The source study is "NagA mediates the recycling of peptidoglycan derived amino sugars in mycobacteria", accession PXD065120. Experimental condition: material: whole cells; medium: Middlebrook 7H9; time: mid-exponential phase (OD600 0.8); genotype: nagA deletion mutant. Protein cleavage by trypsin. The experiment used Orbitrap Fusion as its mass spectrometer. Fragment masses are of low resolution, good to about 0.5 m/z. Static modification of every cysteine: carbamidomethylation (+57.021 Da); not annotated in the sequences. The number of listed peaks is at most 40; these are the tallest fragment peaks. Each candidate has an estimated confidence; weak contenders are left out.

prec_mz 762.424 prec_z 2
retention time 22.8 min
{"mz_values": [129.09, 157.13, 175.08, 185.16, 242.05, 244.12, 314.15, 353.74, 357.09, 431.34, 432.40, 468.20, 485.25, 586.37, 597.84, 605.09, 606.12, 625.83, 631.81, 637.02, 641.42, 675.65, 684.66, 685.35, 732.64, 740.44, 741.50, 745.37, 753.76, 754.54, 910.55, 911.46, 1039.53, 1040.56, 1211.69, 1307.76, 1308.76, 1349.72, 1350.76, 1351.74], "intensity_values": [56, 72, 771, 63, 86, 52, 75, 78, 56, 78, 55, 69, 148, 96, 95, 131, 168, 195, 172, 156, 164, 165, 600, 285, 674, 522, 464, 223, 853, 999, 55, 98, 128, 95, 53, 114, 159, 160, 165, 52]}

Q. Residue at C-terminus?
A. Arginine, i.e. R.

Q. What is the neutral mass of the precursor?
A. 1522.833 Da, calculated as (m/z − 1.00728) × 2.

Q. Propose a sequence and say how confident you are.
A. LAEALQQERPGRR
Conf.: 0.99

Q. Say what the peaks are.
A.
753.76  precursor-H2O²⁺
175.08  y1
606.12  y10²⁺
675.65  b12²⁺
1350.76  b12 M+1
641.42  y5
1349.72  b12
485.25  y4
1039.53  b9
1040.56  b9 M+1
468.20  y4-NH3
185.16  b2
357.09  a4

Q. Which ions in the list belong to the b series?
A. b2, b9 and b12.

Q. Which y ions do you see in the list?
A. y1, y4, y5 and y10.

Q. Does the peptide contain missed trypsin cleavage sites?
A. 1 skipped, after R12.